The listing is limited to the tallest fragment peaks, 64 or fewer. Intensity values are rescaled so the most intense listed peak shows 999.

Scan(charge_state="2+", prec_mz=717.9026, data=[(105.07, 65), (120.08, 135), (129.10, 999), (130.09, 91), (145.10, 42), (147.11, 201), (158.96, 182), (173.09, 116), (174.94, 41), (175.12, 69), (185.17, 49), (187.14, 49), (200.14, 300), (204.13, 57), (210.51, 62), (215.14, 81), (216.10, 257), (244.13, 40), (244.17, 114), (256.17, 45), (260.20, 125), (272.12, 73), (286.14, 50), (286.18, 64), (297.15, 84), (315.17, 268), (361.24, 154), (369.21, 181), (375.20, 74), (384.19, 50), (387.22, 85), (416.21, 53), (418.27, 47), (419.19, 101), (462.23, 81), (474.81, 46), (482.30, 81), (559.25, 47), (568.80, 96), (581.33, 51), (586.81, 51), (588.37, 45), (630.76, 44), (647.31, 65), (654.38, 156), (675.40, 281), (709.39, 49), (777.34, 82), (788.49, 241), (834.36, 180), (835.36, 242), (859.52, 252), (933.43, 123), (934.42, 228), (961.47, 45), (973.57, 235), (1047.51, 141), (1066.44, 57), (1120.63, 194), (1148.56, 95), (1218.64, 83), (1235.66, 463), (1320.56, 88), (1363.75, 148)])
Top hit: AKDFNALSNITLK (confidence 0.99)
Chemical formula: C64H107N17O20 | Error: +2.0 ppm | Bonds covered: 12 of 12 | Species: Nitrososphaera viennensis | Measured neutral mass: 1433.791 Da | Order not shown by the fragments: none
Fragment ions:
y1-H2O	129.10
y11	1235.66
b2	200.14
y6	675.40
b3	315.17
y8	859.52
y7	788.49
y9	973.57
y1	147.11
y10	1120.63
y3	361.24
y12	1363.75
imm. F	120.08
y2	260.20
y1-NH3	130.09
b3-H2O	297.15
y11-NH3	1218.64
b4	462.23
internal IT	215.14
b6	647.31
internal SNIT	416.21
internal IT-CO	187.14
precursor-NH3++	709.39
b5-NH3	559.25
b9	961.47
y5	588.37
internal KD	244.13

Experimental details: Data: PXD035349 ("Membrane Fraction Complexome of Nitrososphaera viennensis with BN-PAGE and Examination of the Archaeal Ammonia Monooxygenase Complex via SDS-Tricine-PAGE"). Material from Nitrososphaera viennensis EN76 was analysed. Recorded for this sample: strain: EN76; material: membrane fraction; medium: freshwater medium with ammonium chloride and pyruvate; setting: continuous bioreactor culture; extract: n-dodecyl-beta-D-maltoside solubilised membrane proteins, gel bands. Protease for the digest: trypsin. Mass spectrometer: Q Exactive HF. These are deconvoluted peaks, so an ion of higher charge, the precursor included, can appear at its 1+ m/z.